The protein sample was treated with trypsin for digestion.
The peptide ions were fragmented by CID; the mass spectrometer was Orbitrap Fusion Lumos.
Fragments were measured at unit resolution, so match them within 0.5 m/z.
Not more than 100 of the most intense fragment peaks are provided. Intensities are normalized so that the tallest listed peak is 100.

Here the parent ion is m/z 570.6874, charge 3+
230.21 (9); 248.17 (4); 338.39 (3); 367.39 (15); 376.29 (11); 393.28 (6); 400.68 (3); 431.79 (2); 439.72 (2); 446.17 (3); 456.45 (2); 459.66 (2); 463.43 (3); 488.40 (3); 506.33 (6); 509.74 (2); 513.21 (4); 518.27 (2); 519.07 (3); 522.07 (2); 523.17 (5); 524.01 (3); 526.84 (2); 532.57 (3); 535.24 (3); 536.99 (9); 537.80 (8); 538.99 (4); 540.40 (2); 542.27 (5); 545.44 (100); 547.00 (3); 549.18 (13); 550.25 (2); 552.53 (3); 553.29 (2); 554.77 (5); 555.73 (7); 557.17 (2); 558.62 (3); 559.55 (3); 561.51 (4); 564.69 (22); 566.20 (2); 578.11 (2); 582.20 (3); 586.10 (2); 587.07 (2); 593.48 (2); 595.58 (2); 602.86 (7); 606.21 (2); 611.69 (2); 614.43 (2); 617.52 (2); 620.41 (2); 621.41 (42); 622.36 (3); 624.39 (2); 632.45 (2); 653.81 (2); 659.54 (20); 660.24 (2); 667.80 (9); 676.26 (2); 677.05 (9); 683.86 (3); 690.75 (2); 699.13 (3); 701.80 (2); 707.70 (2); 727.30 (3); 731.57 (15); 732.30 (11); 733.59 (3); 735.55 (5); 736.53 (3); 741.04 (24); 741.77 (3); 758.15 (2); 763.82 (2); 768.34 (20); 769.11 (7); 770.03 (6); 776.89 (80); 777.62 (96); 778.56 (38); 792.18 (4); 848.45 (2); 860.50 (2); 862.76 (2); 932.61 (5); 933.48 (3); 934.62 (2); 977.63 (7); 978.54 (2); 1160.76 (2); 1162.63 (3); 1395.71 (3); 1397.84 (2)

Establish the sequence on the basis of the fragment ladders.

For the precursor at m/z 570.6874 in charge state 3+, the neutral mass is 1709.040 Da.

b ions read from the N-terminal end; the starting point is a proton (1.007):
b1 393.28: +392.27 = Y with the terminal +229.16
b2 506.33: +113.05 = L/I
b3 621.41: +115.08 = D
b4 735.55: +114.14 = N
b5 848.45: +112.90 = L/I
b6 977.63: +129.18 = E
Taking water and the last b ion from MH+ leaves 714.41 = a gap consistent with K(+229.16) + K(+229.16)

Partial sequence: (+229.16)-YLDNLE<714.41>. I and L are not distinguished.

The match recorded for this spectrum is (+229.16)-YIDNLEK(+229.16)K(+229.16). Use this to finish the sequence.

The gap of 714.41 is K(+229.16)K(+229.16), calculated 714.516.
Peptide mass: 1709.033 Da (calculated).

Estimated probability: 99%
Explained peaks: 367.39 -> y2²⁺; 376.29 -> y1; 393.28 -> b1; 506.33 -> b2; 545.44 -> y5²⁺; 564.69 -> precursor-H2O³⁺; 602.86 -> y6²⁺; 621.41 -> b3; 622.36 -> b3 isotope; 667.80 -> b7²⁺; 733.59 -> y2; 735.55 -> b4; 736.53 -> b4 isotope; 848.45 -> b5; 977.63 -> b6; 978.54 -> b6 isotope